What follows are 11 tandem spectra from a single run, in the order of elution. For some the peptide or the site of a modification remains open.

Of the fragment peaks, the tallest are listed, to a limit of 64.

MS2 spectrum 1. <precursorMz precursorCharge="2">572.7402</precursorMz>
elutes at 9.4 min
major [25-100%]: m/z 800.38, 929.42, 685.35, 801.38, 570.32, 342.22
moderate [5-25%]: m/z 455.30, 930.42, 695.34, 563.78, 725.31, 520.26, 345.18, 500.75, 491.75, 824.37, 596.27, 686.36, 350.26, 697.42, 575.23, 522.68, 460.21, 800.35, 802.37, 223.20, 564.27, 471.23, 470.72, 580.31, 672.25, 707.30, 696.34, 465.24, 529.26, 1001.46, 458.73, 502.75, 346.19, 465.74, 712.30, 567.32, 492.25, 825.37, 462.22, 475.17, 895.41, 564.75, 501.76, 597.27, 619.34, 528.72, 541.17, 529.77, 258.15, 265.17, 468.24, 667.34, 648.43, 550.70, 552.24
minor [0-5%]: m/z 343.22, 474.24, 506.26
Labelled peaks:
342.22,y3
345.18,b4
455.30,y4
460.21,b5
465.24,y8++
491.75,y9-H2O++
500.75,y9++
520.26,b10++ or y10-H2O++
529.26,y10++
552.24,y5-H2O
563.78,precursor-H2O++
570.32,y5
575.23,b6
667.34,y6-H2O
672.25,b7-H2O
685.35,y6
686.36,y6 iso1
800.38,y7
801.38,y7 iso1
929.42,y8
930.42,y8 iso1
First choice: SGAEDDDIHVS (0.99)
Specificity: one end was not made by the enzyme

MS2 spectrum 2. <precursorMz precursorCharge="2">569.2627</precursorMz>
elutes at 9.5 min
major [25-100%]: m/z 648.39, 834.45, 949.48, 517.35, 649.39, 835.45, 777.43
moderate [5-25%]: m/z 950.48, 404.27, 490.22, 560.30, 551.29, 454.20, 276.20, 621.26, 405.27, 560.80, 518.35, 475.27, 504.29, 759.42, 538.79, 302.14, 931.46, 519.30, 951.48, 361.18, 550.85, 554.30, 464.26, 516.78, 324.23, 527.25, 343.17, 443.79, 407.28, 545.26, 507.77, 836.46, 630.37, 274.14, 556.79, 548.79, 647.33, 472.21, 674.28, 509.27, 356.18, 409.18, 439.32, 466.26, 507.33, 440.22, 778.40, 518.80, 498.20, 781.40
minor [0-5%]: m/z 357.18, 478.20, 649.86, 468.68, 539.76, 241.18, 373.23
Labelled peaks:
276.20,y2
343.17,b4-H2O
361.18,b4
404.27,y3
472.21,b5-H2O
475.27,y8++
490.22,b5
517.35,y4
518.35,y4 iso1
560.30,precursor-H2O++
621.26,b6
630.37,y5-H2O
648.39,y5
649.39,y5 iso1
759.42,y6-H2O
777.43,y6
778.40,y6 iso1
834.45,y7
835.45,y7 iso1
931.46,y8-H2O
949.48,y8
950.48,y8 iso1
First choice: STDGEMLQTR (0.99)
Specificity: one end was not made by the enzyme

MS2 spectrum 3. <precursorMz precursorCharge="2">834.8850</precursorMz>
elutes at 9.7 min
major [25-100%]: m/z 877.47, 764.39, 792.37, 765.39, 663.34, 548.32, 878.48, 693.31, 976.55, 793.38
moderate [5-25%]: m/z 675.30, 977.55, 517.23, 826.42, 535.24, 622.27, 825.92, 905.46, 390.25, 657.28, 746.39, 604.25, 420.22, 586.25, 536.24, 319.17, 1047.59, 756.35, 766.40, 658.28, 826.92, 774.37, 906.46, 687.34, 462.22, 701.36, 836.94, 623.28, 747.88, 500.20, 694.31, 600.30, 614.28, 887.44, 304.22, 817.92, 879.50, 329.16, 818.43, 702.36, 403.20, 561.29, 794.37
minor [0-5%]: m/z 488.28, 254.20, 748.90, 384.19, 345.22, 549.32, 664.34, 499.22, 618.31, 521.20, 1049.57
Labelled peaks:
319.17,b4
390.25,y4
403.20,b5-NH3
420.22,b5
517.23,b6-H2O
535.24,b6
548.32,y6
549.32,y6 iso1
604.25,b7-H2O
622.27,b7
623.28,b7 iso1
663.34,y7
664.34,y7 iso1
675.30,b8-H2O
693.31,b8
694.31,b8 iso1
746.39,y8-H2O
747.88,y16++
764.39,y8
765.39,y8 iso1
774.37,b9-H2O
792.37,b9
793.38,b9 iso1
825.92,precursor-H2O++
877.47,y9
878.48,y9 iso1
887.44,b10-H2O
905.46,b10
906.46,b10 iso1
976.55,y10
977.55,y10 iso1
1047.59,y11
First choice: SSGSTDSAVITDGTSGAR (0.99)
Specificity: one end was not made by the enzyme

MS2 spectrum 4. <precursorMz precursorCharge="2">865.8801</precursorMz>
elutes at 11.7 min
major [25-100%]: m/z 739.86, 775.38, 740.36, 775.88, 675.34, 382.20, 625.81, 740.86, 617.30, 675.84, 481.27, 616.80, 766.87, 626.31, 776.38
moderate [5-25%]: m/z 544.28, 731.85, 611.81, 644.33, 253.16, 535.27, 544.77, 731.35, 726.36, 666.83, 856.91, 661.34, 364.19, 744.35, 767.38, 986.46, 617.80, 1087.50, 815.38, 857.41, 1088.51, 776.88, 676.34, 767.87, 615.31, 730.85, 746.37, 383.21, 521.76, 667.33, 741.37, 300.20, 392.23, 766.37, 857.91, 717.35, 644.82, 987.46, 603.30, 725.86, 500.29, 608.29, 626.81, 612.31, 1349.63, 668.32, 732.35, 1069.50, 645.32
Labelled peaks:
253.16,y2
364.19,y3-H2O
382.20,y3
383.21,y3 iso1
481.27,y4
500.29,b5
615.31,b6
625.81,b12++
644.33,y5
675.34,b13++
726.36,b7-H2O
739.86,b14++
744.35,b7
775.38,b15++
815.38,b8
856.91,precursor-H2O++
986.46,b10
1069.50,b11-H2O
1087.50,b11
1349.63,b13
First choice: KAGNEDEAGNTYVEAY (0.99)
Specificity: one end was not made by the enzyme

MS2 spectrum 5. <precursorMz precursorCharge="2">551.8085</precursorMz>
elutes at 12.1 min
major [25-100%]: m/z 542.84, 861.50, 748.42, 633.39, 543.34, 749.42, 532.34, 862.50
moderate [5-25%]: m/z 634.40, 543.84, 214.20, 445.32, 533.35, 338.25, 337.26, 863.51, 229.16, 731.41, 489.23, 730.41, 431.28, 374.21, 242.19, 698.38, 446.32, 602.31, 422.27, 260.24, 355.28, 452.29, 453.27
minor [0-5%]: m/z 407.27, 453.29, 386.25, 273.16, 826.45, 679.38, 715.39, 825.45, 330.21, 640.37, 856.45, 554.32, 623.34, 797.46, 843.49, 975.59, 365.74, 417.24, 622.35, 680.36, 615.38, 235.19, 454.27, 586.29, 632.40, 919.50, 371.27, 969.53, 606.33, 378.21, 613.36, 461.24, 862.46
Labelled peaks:
214.20,a2
260.24,y2
337.26,b3-H2O
338.25,b3-NH3
355.28,b3
371.27,y3-NH3
431.28,y8++
445.32,y4
452.29,b4-H2O
532.34,y5
533.35,y5 iso1
542.84,precursor-H2O++
554.32,b5-NH3
615.38,y6-H2O
633.39,y6
634.40,y6 iso1
640.37,b6-H2O
698.38,b7-NH3
715.39,b7
730.41,y7-H2O
731.41,y7-NH3
748.42,y7
749.42,y7 iso1
825.45,b8-H2O
826.45,b8-NH3
861.50,y8
862.46,y8 iso1
First choice: QILDTSGQIK (0.99)
Specificity: one end was not made by the enzyme

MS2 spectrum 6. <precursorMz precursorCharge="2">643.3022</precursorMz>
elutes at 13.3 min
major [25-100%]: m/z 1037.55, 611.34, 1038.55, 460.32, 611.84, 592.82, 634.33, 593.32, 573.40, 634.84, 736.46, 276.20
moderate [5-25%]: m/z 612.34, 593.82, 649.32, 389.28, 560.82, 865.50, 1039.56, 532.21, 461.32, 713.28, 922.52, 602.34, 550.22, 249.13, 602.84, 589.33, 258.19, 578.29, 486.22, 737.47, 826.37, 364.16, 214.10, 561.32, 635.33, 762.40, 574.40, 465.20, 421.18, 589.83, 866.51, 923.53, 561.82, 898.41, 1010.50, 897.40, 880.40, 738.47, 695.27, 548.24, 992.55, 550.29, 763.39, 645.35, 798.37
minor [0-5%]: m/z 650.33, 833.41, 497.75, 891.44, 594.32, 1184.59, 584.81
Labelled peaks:
249.13,b2
258.19,y2-H2O
276.20,y2
364.16,b3
389.28,y3
421.18,b4
460.32,y4
461.32,y4 iso1
532.21,b5-H2O
550.22,b5
573.40,y5
574.40,y5 iso1
592.82,y10++
634.33,precursor-H2O++
695.27,b6-H2O
713.28,b6
736.46,y6
737.47,y6 iso1
798.37,a7
826.37,b7
865.50,y7
866.51,y7 iso1
880.40,b8-NH3
897.40,b8
922.52,y8
923.53,y8 iso1
992.55,b9-H2O
1010.50,b9
1037.55,y9
1038.55,y9 iso1
1184.59,y10
First choice: TM[Oxidation]N[Deamidated]GEYIALEK (0.99)

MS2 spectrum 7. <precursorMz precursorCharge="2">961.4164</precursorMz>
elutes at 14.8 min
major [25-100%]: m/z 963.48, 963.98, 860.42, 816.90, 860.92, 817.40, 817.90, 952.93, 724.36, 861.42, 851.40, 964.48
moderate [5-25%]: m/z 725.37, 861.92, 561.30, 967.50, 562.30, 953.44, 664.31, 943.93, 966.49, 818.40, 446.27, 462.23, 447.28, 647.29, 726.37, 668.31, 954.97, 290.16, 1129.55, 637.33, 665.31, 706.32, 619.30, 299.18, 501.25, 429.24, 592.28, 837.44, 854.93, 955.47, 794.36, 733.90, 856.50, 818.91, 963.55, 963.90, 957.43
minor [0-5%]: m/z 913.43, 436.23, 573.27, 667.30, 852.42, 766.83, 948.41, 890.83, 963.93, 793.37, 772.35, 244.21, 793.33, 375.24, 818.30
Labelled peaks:
244.21,y2-NH3
290.16,b3
375.24,y3
429.24,y4-NH3
446.27,y4
501.25,b5
561.30,y5
647.29,b6-NH3
664.31,b6
665.31,b6 iso1
706.32,y6-H2O
724.36,y6
793.37,b7
816.90,y13++
837.44,y7
851.40,y14-H2O++
860.42,y14++
948.41,y8-H2O
966.49,y8
1129.55,y9
First choice: MASPNYEYEIYDANNK (0.99)
Specificity: one end was not made by the enzyme

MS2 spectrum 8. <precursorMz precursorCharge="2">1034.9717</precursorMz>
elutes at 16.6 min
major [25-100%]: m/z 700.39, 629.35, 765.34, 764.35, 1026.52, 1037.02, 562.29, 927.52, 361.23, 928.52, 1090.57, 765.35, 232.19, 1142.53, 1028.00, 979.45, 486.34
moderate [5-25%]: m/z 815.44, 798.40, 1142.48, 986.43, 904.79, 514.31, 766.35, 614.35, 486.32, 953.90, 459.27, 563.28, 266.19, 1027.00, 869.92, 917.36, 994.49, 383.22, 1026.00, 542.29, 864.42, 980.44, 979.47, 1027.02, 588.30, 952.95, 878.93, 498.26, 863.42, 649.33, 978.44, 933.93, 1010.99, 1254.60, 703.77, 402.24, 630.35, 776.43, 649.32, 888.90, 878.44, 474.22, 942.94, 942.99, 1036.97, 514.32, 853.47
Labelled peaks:
232.19,y2
361.23,y3
383.22,b4-H2O
486.34,a5
514.31,b5
562.29,y5
563.28,y5 iso1
629.35,b6
630.35,b6 iso1
649.33,y6
700.39,b7
764.35,y7
798.40,b8-NH3
815.44,b8
863.42,y8
878.44,y16++
942.94,y17++
978.44,y9
1026.00,precursor-H2O++
1254.60,y11
First choice: IAESLDAN[Deamidated]LYDVDSSNEGR (0.95)

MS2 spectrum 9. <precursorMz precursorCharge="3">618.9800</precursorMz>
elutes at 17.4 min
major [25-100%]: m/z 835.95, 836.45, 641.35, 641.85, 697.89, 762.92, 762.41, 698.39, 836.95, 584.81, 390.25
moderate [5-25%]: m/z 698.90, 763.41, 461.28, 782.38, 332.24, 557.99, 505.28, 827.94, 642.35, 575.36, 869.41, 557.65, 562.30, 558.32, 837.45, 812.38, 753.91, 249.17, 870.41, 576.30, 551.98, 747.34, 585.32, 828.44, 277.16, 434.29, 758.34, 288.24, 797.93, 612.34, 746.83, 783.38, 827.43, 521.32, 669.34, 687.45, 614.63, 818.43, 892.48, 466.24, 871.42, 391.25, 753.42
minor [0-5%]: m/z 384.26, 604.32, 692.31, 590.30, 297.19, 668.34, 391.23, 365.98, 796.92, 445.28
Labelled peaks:
332.24,b3
390.25,y3
391.23,y3 iso1
461.28,b4
505.28,y4
557.99,y13+++
584.81,y9++
641.35,y10++
668.34,y5
687.45,b6
697.89,y11++
762.41,y12++
782.38,y6
783.38,y6 iso1
835.95,y13++
869.41,y7
892.48,y14++
First choice: AIFEILNK[Carbamidomethyl]SNYDTNR (0.75); else other (0.25)

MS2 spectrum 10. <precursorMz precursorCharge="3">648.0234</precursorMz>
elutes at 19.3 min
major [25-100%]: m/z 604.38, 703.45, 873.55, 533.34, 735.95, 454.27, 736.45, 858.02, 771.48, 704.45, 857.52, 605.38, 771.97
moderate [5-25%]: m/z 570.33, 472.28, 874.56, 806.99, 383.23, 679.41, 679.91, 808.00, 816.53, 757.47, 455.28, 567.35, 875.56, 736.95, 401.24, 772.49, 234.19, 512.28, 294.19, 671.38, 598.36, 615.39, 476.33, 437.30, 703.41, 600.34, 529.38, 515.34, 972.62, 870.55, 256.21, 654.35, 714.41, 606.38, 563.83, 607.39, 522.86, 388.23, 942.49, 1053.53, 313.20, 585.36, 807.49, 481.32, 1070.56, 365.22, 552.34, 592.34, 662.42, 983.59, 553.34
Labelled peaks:
234.19,y2
383.23,b4-H2O
401.24,b4
437.30,y9++
454.27,b5-H2O
455.28,b5-H2O iso1
472.28,b5
476.33,y4
515.34,y5-H2O
533.34,y5
563.83,b12++
567.35,b6-H2O
585.36,b6
604.38,y6
605.38,y6 iso1
679.41,y14++
703.45,y7
704.45,y7 iso1
714.41,b7
735.95,y15++
771.48,y16++
806.99,y17++
816.53,y8
857.52,y18++
873.55,y9
874.56,y9 iso1
972.62,y10
First choice: EVTAALENAAVGLVAGGK[Carbamidomethyl]SK (0.70); else other (0.30)

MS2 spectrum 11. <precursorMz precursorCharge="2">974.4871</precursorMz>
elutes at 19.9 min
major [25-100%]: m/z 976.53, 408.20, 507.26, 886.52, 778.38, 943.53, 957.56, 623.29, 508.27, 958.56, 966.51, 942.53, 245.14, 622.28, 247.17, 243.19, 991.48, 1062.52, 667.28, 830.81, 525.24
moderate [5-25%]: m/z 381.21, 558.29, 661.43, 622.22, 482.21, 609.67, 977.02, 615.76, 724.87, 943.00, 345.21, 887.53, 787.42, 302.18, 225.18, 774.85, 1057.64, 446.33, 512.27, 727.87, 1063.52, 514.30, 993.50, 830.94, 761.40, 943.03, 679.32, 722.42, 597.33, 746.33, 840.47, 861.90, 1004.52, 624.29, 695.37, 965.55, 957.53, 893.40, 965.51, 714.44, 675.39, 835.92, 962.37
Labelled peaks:
243.19,y2-NH3
245.14,b2
408.20,b3
446.33,y4
507.26,b4
622.28,b5
679.32,b6
778.38,b7
886.52,y8
887.53,y8 iso1
957.56,y9
965.55,precursor-H2O++
991.48,b9
1062.52,b10
1063.52,b10 iso1
First choice: PM[Oxidation]YVDGVNVAPEVDSVLK (0.98)

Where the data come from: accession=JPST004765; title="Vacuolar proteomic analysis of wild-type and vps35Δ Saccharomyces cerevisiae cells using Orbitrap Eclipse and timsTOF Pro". Source species: Saccharomyces cerevisiae. Digestion: trypsin. Expect fragment mass errors of up to 0.5 m/z.